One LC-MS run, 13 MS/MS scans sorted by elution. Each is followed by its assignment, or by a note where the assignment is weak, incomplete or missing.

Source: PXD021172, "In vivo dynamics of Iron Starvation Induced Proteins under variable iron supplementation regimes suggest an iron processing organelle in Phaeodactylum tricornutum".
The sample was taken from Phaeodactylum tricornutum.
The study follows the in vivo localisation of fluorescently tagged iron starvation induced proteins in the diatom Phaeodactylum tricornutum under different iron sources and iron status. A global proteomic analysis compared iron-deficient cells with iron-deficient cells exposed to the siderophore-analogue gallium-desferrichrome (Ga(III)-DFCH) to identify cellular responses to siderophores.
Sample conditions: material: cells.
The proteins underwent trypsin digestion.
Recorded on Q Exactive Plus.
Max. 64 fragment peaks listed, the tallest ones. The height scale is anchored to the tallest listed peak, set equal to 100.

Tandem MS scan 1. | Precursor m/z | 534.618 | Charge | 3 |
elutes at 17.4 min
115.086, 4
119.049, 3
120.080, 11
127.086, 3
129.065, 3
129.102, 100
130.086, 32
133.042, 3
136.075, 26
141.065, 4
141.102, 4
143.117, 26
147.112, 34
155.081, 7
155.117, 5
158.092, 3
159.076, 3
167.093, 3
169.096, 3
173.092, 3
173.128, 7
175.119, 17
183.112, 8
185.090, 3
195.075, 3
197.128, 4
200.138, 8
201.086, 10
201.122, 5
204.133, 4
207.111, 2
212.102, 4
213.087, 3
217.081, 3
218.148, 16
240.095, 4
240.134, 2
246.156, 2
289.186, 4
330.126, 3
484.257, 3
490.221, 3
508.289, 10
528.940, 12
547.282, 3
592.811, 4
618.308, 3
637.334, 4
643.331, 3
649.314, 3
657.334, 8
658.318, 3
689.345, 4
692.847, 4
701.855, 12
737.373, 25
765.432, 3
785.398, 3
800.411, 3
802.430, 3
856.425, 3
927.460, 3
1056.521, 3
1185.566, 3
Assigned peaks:
147.112 y1
218.148 y2
289.186 y3
618.308 y6
689.345 y7
802.430 y8
508.289 y10^2
637.334 y12^2
701.855 y13^2
737.373 y14^2
200.138 b2
800.411 b7
592.811 b11^2
657.334 b12^2
692.847 b13^2
129.102 y1-18
130.086 y1-17
201.122 y2-17
785.398 y8-17
183.112 b2-17
484.257 b9-17^2
528.940 prec-17^3
330.126 internal-AEE
Interpretation: KAEEEAK(me)IAAEEAAK, 0.80; else anything else, 0.20

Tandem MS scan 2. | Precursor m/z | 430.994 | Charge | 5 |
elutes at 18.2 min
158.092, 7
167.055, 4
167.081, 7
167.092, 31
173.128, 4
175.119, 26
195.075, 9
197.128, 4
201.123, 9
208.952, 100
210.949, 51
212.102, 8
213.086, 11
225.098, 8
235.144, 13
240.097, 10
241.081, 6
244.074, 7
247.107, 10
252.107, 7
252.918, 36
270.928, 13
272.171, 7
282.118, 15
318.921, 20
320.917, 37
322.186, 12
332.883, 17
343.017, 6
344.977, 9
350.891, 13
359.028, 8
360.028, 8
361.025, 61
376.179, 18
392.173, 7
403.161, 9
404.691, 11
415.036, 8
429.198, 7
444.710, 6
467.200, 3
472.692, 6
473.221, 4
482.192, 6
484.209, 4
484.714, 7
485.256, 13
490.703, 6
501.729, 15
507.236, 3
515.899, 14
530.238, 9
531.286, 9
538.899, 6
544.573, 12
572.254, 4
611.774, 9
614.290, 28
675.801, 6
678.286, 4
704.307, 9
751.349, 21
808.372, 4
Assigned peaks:
175.119 y1
322.186 y2
614.290 y4
751.349 y5
376.179 y5^2
473.221 y6^2
501.729 y7^2
530.238 y8^2
611.774 y9^2
675.801 y10^2
704.307 y11^2
544.573 y13^3
158.092 y1-17
240.097 b2-18
241.081 b2-17
403.161 b3-18
392.173 b7-18^2
282.118 internal-SHG
Interpretation: QEYVSHGQYGGH(cam)HEYFR, 0.55; else QEYVSHGQYGGHH(cam)EYFR, 0.10; else anything else, 0.35

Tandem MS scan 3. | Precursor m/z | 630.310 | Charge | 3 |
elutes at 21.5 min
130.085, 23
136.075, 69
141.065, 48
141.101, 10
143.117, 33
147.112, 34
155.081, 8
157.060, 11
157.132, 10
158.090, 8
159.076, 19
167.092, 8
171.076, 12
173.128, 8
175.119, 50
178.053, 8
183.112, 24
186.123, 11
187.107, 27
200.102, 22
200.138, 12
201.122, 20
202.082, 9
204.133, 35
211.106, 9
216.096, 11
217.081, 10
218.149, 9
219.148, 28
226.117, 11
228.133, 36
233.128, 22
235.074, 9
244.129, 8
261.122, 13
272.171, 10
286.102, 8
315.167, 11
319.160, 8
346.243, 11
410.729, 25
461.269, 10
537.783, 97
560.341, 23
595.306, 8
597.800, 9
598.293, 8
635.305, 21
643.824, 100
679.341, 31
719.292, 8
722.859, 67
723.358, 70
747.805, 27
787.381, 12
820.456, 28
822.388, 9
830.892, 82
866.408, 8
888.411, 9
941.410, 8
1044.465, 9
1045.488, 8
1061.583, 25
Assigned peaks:
175.119 y1
537.783 y10^2
595.306 y11^2
643.824 y12^2
679.341 y13^2
722.859 y14^2
787.381 y15^2
830.892 y16^2
228.133 b2
315.167 b3
158.090 y1-17
635.305 y12-17^2
822.388 y16-17^2
211.106 b2-17
200.138 a2
723.358 y14^2 isotope
Interpretation: LNSESAPDGSEATLANRR picked at isotope +1, 0.90
PTMs: none
Share of listed intensity explained: 43%
Protein's organism: Phaeodactylum tricornutum

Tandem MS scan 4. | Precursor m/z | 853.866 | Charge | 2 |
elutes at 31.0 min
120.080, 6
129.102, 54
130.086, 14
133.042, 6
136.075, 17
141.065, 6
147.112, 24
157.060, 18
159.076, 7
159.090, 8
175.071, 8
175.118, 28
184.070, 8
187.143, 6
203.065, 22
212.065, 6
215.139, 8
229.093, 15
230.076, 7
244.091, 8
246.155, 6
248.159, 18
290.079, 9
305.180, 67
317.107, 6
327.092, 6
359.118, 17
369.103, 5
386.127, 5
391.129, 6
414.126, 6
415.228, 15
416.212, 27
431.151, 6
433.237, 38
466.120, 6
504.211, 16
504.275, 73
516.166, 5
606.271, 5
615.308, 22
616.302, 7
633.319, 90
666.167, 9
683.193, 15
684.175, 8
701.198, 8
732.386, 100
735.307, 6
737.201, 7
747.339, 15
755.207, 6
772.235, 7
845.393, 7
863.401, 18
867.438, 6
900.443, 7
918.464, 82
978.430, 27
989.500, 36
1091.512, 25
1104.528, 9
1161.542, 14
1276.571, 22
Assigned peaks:
147.112 y1
248.159 y2
305.180 y3
433.237 y4
504.275 y5
633.319 y6
732.386 y7
918.464 y8
989.500 y9
1161.542 y10
1276.571 y11
203.065 b2
317.107 b3
431.151 b4
129.102 y1-18
130.086 y1-17
415.228 y4-18
416.212 y4-17
615.308 y6-18
414.126 b4-17
701.198 b6-17
772.235 b7-17
175.071 a2
141.065 internal-GT-18
159.076 internal-GT
229.093 internal-NN
230.076 internal-DN
244.091 internal-D(cam)A
359.118 internal-DD(cam)A
516.166 internal-NNDD(cam)
159.090 imm(W)
Interpretation: SDNNDD(cam)AWVEAQGTK, 0.45; else SDNND(cam)DAWVEAQGTK, 0.30; else anything else, 0.25

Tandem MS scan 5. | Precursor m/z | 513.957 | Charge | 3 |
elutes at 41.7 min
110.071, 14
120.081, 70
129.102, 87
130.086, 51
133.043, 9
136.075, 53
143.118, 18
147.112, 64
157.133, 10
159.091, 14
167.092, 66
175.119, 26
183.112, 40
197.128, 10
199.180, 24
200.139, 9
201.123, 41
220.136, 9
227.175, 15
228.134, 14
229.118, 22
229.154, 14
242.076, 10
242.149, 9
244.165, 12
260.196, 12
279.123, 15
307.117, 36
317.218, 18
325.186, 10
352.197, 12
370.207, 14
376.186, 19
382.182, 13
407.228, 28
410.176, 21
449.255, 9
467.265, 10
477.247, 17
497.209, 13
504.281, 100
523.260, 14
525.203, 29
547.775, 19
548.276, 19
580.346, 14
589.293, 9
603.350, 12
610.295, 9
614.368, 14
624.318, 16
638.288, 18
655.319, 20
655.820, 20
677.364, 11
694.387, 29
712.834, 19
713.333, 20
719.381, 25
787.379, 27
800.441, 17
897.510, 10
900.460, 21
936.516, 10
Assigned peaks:
147.112 y1
407.228 y3
504.281 y4
603.350 y5
370.207 b4
467.265 b5
580.346 b6
694.387 b7
936.516 b9
129.102 y1-18
130.086 y1-17
352.197 b4-18
449.255 b5-18
325.186 internal-PLN
136.075 imm(Y)
Interpretation: KGPSPLNLEVPPYK picked at isotope +1, 0.99
PTMs: none
Share of listed intensity explained: 34%
Protein's organism: Phaeodactylum tricornutum

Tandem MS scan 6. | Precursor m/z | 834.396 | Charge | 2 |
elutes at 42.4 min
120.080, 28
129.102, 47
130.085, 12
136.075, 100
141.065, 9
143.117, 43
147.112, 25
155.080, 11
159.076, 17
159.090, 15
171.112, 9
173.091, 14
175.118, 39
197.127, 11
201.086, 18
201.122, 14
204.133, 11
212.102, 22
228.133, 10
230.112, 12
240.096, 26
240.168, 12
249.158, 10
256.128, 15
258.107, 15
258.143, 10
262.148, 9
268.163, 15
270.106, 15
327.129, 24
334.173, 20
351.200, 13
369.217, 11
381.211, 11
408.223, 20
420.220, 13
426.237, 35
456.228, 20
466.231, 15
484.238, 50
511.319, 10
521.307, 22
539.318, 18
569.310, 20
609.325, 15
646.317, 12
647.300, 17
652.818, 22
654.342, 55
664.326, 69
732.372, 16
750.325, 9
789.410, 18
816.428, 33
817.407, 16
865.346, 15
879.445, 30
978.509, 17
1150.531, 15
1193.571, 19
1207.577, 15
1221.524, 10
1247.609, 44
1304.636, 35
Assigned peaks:
147.112 y1
750.325 y7
865.346 y8
1221.524 y12
334.173 b3
129.102 y1-18
130.085 y1-17
258.143 y2-17
249.158 a2
136.075 imm(Y)
Interpretation: LYGLAGEVN(deam)STGDDQK, 0.60; else anything else, 0.40

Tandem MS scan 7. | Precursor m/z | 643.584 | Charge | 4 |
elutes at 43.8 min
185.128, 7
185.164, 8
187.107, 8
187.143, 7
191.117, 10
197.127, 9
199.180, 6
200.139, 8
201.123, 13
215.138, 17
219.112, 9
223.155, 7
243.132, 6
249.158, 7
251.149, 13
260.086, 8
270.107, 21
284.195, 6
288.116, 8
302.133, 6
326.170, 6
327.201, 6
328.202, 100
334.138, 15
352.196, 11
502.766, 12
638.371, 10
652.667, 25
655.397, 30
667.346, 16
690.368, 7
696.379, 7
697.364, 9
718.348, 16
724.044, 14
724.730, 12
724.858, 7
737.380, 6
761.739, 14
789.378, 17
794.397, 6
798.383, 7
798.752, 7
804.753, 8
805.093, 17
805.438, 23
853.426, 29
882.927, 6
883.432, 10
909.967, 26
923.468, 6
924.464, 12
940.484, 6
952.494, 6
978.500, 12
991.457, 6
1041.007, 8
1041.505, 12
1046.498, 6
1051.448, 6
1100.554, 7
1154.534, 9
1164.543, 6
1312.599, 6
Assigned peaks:
655.397 y5
328.202 y5^2
502.766 y8^2
667.346 y11^2
724.858 y12^2
789.378 y13^2
853.426 y14^2
909.967 y15^2
978.500 y16^2
652.667 y16^3
690.368 y17^3
724.044 y18^3
761.739 y19^3
804.753 y20^3
288.116 b3
638.371 y5-17
270.107 b3-18
187.143 internal-IT-28
197.127 internal-IT-18
201.123 internal-SL
215.138 internal-IT
223.155 internal-LH-28
243.132 internal-EI
251.149 internal-LH
352.196 internal-TLH
805.093 y20^3 isotope
Interpretation: GTEITLHLKEDSLEYADPNRLR picked at isotope +1, 0.99
PTMs: none
Share of listed intensity explained: 59%
Protein's organism: Phaeodactylum tricornutum

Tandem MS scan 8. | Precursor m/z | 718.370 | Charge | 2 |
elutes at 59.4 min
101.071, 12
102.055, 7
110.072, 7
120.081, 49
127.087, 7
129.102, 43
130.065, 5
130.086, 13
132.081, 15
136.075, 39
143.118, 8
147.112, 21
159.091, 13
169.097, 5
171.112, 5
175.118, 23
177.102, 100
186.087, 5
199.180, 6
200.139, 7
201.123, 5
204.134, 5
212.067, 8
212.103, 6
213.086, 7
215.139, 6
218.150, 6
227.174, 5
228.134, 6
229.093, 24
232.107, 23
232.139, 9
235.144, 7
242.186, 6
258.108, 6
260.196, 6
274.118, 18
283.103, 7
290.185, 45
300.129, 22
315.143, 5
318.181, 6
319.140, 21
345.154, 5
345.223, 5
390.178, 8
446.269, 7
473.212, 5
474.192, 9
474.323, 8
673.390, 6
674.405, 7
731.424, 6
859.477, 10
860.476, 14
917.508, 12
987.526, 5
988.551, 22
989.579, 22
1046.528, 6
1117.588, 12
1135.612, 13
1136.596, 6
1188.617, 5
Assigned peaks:
175.118 y1
232.139 y2
345.223 y3
446.269 y4
673.390 y6
859.477 y7
987.526 y8
229.093 b2
300.129 b3
1117.588 y9-17
1188.617 y10-17
212.067 b2-17
283.103 b3-17
101.071 imm(Q)
120.081 imm(F)
159.091 imm(W)
860.476 y7 isotope
Interpretation: NNAFQWVQTIGR picked at isotope +2, 0.99
PTMs: none
Share of listed intensity explained: 28%

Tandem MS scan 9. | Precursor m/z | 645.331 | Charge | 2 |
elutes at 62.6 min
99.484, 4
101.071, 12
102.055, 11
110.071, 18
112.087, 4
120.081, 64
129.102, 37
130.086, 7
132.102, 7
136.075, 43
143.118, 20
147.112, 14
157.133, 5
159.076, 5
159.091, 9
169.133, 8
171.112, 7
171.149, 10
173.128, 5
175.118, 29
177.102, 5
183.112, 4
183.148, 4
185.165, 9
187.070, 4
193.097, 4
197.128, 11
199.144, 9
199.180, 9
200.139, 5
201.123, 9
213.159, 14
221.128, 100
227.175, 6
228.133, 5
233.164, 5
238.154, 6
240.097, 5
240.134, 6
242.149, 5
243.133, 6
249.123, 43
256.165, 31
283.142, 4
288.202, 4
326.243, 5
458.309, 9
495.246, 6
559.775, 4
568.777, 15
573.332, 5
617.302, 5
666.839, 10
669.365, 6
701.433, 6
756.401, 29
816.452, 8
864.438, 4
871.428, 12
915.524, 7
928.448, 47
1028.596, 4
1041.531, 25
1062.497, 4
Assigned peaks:
175.118 y1
288.202 y2
669.365 y5
756.401 y6
871.428 y7
928.448 y8
1041.531 y9
249.123 b2
221.128 a2
143.118 internal-IG-28
171.112 internal-IG
112.087 imm(R-17)
120.081 imm(F)
136.075 imm(Y)
Interpretation: TFIGN(deam)SYFALR, 0.99
PTMs: deamidation on N5
Share of listed intensity explained: 51%
Protein's organism: Phaeodactylum tricornutum

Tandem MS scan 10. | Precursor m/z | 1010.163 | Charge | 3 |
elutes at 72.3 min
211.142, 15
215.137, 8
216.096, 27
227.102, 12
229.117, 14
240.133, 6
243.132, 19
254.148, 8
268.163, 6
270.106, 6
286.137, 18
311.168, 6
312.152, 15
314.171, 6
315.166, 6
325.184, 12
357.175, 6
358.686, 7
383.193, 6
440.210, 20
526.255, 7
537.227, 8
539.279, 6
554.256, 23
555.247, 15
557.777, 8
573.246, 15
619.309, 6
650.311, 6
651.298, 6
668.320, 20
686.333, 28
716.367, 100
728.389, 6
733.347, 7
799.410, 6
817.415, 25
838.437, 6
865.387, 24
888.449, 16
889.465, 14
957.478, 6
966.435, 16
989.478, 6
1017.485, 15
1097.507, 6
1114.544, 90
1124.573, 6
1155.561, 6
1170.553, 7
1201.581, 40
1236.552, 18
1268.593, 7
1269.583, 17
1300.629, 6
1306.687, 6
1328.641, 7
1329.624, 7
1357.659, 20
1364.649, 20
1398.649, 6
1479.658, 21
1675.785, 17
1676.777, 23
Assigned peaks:
619.309 y5
716.367 y6
358.686 y6^2
817.415 y7
888.449 y8
1017.485 y9
1114.544 y10
557.777 y10^2
1201.581 y11
1364.649 y12
1479.658 y13
1675.785 y15
286.137 b3
686.333 b7
799.410 b8
1097.507 y10-17
668.320 b7-18
211.142 internal-IP
215.137 internal-LE-28
227.102 internal-PE
229.117 internal-ID
243.132 internal-LE
311.168 internal-NPV
312.152 internal-PVD
325.184 internal-PVQ
440.210 internal-PVQD
554.256 internal-PVQDN
1676.777 y15 isotope
Interpretation: GIDLESAIPVQDNPVDYSPEATPPEFAR picked at isotope +1, 0.85; else anything else, 0.15
PTMs: none
Share of listed intensity explained: 65%
Protein's organism: Phaeodactylum tricornutum

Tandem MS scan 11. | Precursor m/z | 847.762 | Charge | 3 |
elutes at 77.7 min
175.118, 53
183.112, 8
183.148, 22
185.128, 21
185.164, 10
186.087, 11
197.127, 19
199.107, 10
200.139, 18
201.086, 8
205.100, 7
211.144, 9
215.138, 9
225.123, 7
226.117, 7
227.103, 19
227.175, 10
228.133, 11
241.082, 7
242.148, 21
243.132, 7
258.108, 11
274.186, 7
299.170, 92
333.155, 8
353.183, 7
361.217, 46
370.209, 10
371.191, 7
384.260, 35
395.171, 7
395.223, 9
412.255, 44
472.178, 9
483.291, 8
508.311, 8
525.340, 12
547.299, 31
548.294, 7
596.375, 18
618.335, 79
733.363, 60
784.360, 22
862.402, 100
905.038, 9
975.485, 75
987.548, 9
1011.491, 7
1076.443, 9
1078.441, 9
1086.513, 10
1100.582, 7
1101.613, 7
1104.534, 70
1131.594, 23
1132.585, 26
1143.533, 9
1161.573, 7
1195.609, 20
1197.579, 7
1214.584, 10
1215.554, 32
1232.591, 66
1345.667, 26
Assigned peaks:
175.118 y1
274.186 y2
361.217 y3
547.299 y4
618.335 y5
733.363 y6
862.402 y7
975.485 y8
1104.534 y9
1232.591 y10
1345.667 y11
185.128 b2
299.170 b3
412.255 b4
525.340 b5
596.375 b6
1195.609 b11
1086.513 y9-18
1214.584 y10-18
1215.554 y10-17
395.223 b4-17
508.311 b5-17
384.260 a4
186.087 internal-AN
200.139 internal-NI-28
215.138 internal-EI-28
225.123 internal-EI-18
227.175 internal-IL
228.133 internal-NI
242.148 internal-QL
243.132 internal-EI
258.108 internal-QE
353.183 internal-LQE-18
370.209 internal-QQL
371.191 internal-LQE
472.178 internal-NNDQ
Interpretation: IANILANNDQQLQEIEDAWSVR picked at isotope +1, 0.99
PTMs: none
Share of listed intensity explained: 78%
Protein's organism: Phaeodactylum tricornutum

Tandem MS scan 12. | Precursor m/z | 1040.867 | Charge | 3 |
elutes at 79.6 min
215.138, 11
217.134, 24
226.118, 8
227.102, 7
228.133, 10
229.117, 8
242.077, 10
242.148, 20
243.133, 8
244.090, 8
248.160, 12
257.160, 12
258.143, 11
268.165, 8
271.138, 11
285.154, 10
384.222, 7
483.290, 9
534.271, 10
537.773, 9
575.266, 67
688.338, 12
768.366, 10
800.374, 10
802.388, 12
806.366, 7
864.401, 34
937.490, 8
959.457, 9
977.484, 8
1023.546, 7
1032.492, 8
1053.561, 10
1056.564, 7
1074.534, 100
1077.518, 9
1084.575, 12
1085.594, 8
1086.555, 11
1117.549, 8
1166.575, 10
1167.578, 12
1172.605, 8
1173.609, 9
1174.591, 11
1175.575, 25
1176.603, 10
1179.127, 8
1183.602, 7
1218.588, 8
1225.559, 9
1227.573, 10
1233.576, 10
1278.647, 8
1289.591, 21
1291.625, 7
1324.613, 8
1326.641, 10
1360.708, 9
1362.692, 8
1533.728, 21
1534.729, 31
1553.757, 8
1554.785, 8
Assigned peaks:
534.271 y4
864.401 y7
977.484 y8
1074.534 y9
537.773 y9^2
1173.609 y10
1166.575 b10
1362.692 b12
1023.546 b19^2
257.160 y2-18
258.143 y2-17
242.077 b3-18
228.133 internal-GIG
268.165 internal-PIG
1167.578 b10 isotope
Interpretation: GSDLDYLFVRPVGIGEEVVPIGSWC(cam)VQK picked at isotope +1, 0.90
PTMs: carbamidomethylation on C25
Share of listed intensity explained: 30%
Protein's organism: Phaeodactylum tricornutum

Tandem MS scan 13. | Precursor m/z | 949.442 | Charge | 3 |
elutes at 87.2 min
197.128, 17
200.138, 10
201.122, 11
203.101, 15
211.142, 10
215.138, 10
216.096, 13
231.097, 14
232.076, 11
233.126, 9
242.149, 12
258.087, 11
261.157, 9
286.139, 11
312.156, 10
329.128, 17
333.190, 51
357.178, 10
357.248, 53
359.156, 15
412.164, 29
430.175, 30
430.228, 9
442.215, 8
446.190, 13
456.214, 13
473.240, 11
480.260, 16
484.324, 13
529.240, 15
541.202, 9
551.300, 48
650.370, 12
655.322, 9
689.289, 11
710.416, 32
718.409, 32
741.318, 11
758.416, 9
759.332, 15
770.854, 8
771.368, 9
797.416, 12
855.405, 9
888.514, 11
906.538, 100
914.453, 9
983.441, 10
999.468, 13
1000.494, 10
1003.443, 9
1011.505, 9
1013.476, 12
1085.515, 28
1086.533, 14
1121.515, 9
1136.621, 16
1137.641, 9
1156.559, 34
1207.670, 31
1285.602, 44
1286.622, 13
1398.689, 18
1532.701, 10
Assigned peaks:
333.190 y2
480.260 y3
551.300 y4
650.370 y5
1085.515 y8
1156.559 y9
1285.602 y10
1398.689 y11
231.097 b2
759.332 b7
541.202 b5-18
741.318 b7-18
983.441 b9-18
203.101 a2
329.128 internal-PC(cam)A
430.175 internal-PC(cam)AT
529.240 internal-PC(cam)ATV
Interpretation: TEPC(cam)ATVLEC(cam)ASQLEAC(cam)QFVAFWK picked at isotope +1, 0.90
PTMs: carbamidomethylation on C4, carbamidomethylation on C10 and carbamidomethylation on C17
Share of listed intensity explained: 35%
Protein's organism: Phaeodactylum tricornutum